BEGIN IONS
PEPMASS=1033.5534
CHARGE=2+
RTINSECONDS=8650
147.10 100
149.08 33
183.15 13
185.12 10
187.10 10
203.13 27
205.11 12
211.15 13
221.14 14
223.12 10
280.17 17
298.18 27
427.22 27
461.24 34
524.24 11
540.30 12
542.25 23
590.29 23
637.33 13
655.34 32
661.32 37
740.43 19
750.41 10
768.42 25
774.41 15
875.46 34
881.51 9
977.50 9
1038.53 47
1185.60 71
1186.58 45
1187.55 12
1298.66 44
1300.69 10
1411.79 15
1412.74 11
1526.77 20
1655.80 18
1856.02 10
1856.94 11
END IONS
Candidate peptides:
  LPSLEDLLFYTIAEGQEK 99%
Elemental formula: C95H148N20O31
Calculated mass: 2065.0619 Da
Precursor error: +14.7 ppm
Cleavages seen: 11 of 17
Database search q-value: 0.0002
From protein: Glutaminase kidney isoform, mitochondrial (GLS, O94925)
Location: 136-153
Cleavage: one end was not made by the enzyme
Stretches of unproven order: L1-P2, L4-D6, G15-K18
Peak assignments: y10 (1185.60); y9 (1038.53); y6 (661.32); y4 (461.24); y8 (875.46); b6 (655.34); int. PSLE (427.22); b3 (298.18); b7 (768.42); int. PSLED (542.25); y5 (590.29); a7 (740.43); b3-H2O (280.17); y7 (774.41); a2 (183.15); b2 (211.15); b6-H2O (637.33); b7-H2O (750.41); b8 (881.51)

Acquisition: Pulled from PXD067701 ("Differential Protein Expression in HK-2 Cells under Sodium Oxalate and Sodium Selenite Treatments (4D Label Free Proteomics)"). Sample species: Homo sapiens. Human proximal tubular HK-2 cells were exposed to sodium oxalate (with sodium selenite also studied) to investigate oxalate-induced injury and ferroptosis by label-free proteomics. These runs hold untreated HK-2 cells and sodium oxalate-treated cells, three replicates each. Sample details: strain: HK-2; material: cells; treatment: sodium oxalate. The protease here was trypsin. Mass spectrometer: Q Exactive. Fragmentation method: HCD.